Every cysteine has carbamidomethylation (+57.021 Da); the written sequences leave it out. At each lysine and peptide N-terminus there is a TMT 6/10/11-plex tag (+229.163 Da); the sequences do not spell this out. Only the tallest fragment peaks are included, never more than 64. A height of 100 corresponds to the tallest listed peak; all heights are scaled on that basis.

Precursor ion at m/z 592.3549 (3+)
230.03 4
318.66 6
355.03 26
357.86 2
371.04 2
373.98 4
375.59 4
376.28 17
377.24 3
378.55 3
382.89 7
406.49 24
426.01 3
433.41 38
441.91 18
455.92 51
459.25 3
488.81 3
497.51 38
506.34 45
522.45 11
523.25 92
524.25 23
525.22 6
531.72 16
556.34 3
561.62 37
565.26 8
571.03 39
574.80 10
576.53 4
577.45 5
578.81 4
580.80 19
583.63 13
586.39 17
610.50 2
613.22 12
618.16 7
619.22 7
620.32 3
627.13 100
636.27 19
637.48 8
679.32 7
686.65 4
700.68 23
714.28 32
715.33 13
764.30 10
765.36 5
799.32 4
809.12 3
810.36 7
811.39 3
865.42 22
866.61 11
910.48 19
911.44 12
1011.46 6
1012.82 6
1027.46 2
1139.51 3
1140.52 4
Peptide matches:
#1 IVTGNPVTQIM[Oxidation]K (confidence 99%)
Elemental formula: C73[13C]8H141N17[15N]2O22S
Calculated mass: 1774.0428 Da
Intensity explained: 72%
Protein: Protoporphyrinogen oxidase (HEM14, P40012)
Protein positions: 294-305
Taxon: Saccharomyces cerevisiae
Precursor neutral mass: 1774.043 Da
Order taken from the database: I1-N5
Explained peaks: 318.66 is y3 2+; 376.28 is y1; 377.24 is y1 M+1; 406.49 is b6 2+; 433.41 is y5 2+; 455.92 is b7 2+; 497.51 is b8-H2O 2+; 506.34 is b8 2+; 522.45 is y7-H2O 2+; 523.25 is y2; 524.25 is y2 M+1; 531.72 is y7 2+; 561.62 is b9-H2O 2+; 586.39 is prec-H2O 3+; 627.13 is b10 2+; 636.27 is y3; 700.68 is b11 2+; 714.28 is b5; 715.33 is b5 M+1; 764.30 is y4; 765.36 is y4 M+1; 865.42 is y5; 866.61 is y5 M+1; 910.48 is b7; 911.44 is b7 M+1; 1011.46 is b8; 1139.51 is b9

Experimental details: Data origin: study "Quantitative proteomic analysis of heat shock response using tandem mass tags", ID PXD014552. Species of origin: Saccharomyces cerevisiae. Fragment tolerance: 0.5 m/z.